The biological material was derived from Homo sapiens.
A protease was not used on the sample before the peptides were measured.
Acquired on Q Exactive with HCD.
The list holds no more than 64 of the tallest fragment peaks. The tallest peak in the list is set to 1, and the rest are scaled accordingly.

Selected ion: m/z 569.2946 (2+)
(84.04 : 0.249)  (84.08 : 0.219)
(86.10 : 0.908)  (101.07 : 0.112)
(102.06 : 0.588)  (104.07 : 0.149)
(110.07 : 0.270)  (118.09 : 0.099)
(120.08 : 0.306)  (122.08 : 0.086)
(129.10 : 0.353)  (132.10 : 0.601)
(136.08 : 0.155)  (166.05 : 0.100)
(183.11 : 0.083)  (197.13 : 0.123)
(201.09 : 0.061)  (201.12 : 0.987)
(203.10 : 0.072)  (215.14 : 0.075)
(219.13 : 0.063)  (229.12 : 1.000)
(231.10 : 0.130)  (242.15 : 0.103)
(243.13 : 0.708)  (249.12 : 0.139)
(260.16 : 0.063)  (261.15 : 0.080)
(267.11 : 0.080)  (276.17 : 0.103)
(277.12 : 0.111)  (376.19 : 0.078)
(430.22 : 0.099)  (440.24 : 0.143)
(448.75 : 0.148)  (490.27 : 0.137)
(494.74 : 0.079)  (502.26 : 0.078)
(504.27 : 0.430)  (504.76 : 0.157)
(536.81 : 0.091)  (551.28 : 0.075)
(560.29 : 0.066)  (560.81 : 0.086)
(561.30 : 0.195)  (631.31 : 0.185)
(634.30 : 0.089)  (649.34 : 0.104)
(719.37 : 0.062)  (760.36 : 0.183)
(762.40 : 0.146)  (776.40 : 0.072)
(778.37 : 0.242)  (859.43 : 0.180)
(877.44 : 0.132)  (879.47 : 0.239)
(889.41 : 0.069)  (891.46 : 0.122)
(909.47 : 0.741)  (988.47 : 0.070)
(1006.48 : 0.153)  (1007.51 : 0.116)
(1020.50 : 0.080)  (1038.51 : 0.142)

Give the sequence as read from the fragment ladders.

The neutral mass is 1136.575 Da for the 2+ precursor at m/z 569.2946.

y ladder, read from the C-terminal end, beginning with water plus a proton (19.018):
y1 132.10: +113.08 = L/I
y2 261.15: +129.05 = E
y(n) 634.30: +373.15 = a gap, left open
y(n) 762.40: +128.10 = K
y(n) 909.47: +147.07 = F
y(n) 1038.51: +129.04 = E
From the final y ion to the whole peptide (MH+): 99.07 = V

b ions, from the N-terminus, starting at a proton (1.007):
b2 229.12: +228.11 = possibly D + L/I, or E + V, or M + P (order not shown)
b3 376.19: +147.07 = F
b(n) 719.37: +343.18 = a gap, left open
b(n) 776.40: +57.03 = G
b(n) 877.44: +101.04 = T
b(n) 1006.48: +129.04 = E
What remains between the final b ion and the whole peptide (MH+, less water)? 113.09 = L/I

b 719.37 plus y 634.30 differs from the neutral mass plus two protons by 215.08 = possibly N + T, or Q + S (order not shown)

So far the sequence reads VEFK<gap 215.08>GTEL, with masses in place of the unread parts. L = Leu or Ile.

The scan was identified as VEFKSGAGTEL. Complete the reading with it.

215.08 Da is SGA, whose residues add up to 215.091.
Calculated mass 1136.571 Da; observed 1136.575 Da.

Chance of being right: 99%
Matched peaks: 84.04 [Imm-E-18] | 84.08 [Imm-K-17] | 86.10 [Imm-L/I] | 102.06 [Imm-E] | 120.08 [Imm-F] | 132.10 [y(1)] | 201.12 [a(2)] | 203.10 [internal-TE-28] | 229.12 [b(2)] | 231.10 [internal-TE] | 243.13 [y(2)-18] | 249.12 [internal-EF-28] | 261.15 [y(2)] | 276.17 [internal-FK] | 277.12 [internal-EF] | 376.19 [b(3)] | 430.22 [b(9)-18^2] | 494.74 [b(10)-18^2] | 560.29 [parent-18^2] | 631.31 [b(6)-17] | 634.30 [y(7)] | 719.37 [b(7)] | 762.40 [y(8)] | 776.40 [b(8)] | 859.43 [b(9)-18] | 877.44 [b(9)] | 891.46 [y(9)-18] | 909.47 [y(9)] | 988.47 [b(10)-18] | 1006.48 [b(10)] | 1020.50 [y(10)-18] | 1038.51 [y(10)]